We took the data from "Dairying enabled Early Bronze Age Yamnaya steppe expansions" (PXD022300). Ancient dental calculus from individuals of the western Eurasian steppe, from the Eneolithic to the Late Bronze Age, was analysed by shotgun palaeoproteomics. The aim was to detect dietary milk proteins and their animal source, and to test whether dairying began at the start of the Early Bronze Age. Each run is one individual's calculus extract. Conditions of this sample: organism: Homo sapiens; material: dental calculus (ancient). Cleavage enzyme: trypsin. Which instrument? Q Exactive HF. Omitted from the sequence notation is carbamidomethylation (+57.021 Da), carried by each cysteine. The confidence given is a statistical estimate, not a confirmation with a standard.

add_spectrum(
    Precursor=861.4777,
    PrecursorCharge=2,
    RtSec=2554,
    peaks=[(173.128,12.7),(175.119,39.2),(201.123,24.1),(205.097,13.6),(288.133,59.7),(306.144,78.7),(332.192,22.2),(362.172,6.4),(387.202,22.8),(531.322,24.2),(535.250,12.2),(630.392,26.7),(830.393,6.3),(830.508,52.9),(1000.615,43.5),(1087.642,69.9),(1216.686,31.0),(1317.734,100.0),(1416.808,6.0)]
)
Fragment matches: {"332.192": "y3 +GQK", "531.322": "y5 +AK", "630.392": "y6 +V", "830.508": "y8 +TV", "1000.615": "y10 +GI", "1087.642": "y11 +S", "1216.686": "y12 +E", "1317.734": "y13 +T", "1416.808": "y14 +V", "205.097": "b2 +GF", "306.144": "b3 +T", "288.133": "b3-H2O", "387.202": "b4-H2O", "173.128": "internal-TV-CO", "201.123": "internal-TV"}
Best hit: GFTVTESGITVVAKGQK
Reliability: 99%
Mods: none
Elemental formula: C76H128N20O25
Calculated mass: 1720.9359 Da
Precursor mass error: +2.8 ppm
Neutral mass: 1720.941 Da